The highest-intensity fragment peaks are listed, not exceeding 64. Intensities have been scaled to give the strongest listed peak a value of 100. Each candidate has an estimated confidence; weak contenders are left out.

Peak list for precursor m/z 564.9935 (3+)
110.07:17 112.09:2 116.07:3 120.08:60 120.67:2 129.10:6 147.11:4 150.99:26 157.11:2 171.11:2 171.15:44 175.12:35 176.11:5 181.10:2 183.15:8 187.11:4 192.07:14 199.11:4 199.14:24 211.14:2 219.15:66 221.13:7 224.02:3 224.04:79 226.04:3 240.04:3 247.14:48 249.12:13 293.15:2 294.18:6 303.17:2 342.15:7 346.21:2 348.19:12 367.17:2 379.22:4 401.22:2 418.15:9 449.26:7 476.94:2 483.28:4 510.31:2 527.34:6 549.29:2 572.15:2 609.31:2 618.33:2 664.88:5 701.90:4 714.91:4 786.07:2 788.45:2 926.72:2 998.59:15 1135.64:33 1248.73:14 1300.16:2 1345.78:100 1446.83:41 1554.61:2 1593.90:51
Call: VFTPLHGTANKPVRR
Assignment confidence: very high
Lower-ranked matches: n/a
Molecular formula: C76H125N25O19 | Calculated monoisotopic mass: 1691.9584 Da | Precursor error: +0.2 ppm | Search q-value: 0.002 | Termini: one end was not made by the enzyme
Annotated peaks: 110.07 H immonium; 112.09 R-NH3 immonium; 120.08 F immonium; 157.11 y1-H2O; 171.11 int TP-CO; 175.12 y1; 181.10 int TP-H2O; 183.15 int PL-CO; 199.11 int TP; 211.14 int PL; 219.15 a2; 221.13 int FT-CO; 247.14 b2; 249.12 int FT; 348.19 b3; 367.17 int HGTA; 449.26 y12^3; 510.31 y4-NH3; 527.34 y4; 664.88 y12-NH3^2; 714.91 y13-H2O^2; 788.45 y14-H2O^2; 998.59 y9; 1135.64 y10; 1248.73 y11; 1345.78 y12; 1446.83 y13; 1593.90 y14

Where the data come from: Derived from Bacillus subtilis subsp. subtilis str. 168. The sample: strain: 168. Digested with trypsin. Spectrometer: Q Exactive.